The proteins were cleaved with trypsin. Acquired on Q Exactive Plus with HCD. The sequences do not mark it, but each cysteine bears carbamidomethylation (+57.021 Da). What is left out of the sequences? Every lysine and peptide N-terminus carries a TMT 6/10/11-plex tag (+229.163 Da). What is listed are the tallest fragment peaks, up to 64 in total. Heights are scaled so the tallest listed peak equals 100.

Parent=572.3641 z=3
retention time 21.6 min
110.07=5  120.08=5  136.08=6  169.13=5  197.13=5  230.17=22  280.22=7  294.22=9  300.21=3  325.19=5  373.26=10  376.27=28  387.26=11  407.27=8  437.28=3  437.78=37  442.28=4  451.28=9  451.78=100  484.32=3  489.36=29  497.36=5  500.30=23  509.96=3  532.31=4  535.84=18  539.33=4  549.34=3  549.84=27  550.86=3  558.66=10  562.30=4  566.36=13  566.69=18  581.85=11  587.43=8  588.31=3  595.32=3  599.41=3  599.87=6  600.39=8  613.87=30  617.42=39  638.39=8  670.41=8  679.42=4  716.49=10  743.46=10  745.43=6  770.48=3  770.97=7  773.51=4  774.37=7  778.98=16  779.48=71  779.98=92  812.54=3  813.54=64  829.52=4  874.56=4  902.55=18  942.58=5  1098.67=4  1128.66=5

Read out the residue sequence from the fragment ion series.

Precursor m/z 572.3641 at 3+ works out to 1714.070 Da neutral mass.

Series: y; read from: C-terminus; start: water plus a proton (19.018):
y1 376.27: +357.25 = K(+229.16)
y2 489.36: +113.09 = L/I
y3 617.42: +128.06 = Q
y4 716.49: +99.07 = V
y5 813.54: +97.05 = P
y6 942.58: +129.04 = E
y7 1128.66: +186.08 = W
From the final y ion to the full peptide (MH+): 586.42 = K(+229.16) with the terminal +229.16

b ions: N-terminus first, starting mass one proton (1.007):
b1 587.43: +586.42 = K(+229.16) with the terminal +229.16
b2 773.51: +186.08 = W
b3 902.55: +129.04 = E
b5 1098.67: +196.12 = tentatively P + V, order unknown
Beyond the last b ion, up to the whole peptide (MH+, less water): 598.40 = a stretch that the mass alone does not identify

Peptide matched to the spectrum: KWEPVQLK, computed mass 1714.075 Da. The ladders do not distinguish L from I.

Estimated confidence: secure, 99%
Assigned peaks:
int. PV-CO	169.13
int. PV	197.13
tag ion	230.17
b_1^2+	294.22
int. PVQ	325.19
y_1	376.27
b_2^2+	387.26
y_5^2+	407.27
b_3^2+	451.78
y_2	489.36
b_4^2+	500.30
b_5^2+	549.84
p-H2O^3+	566.36
p-NH3^3+	566.69
b_1	587.43
y_3-H2O	599.41
y_3-NH3	600.39
b_6^2+	613.87
y_3	617.42
b_7^2+	670.41
y_4	716.49
b_2	773.51
y_5	813.54
a_3	874.56
b_3	902.55
y_6	942.58
b_5	1098.67
y_7	1128.66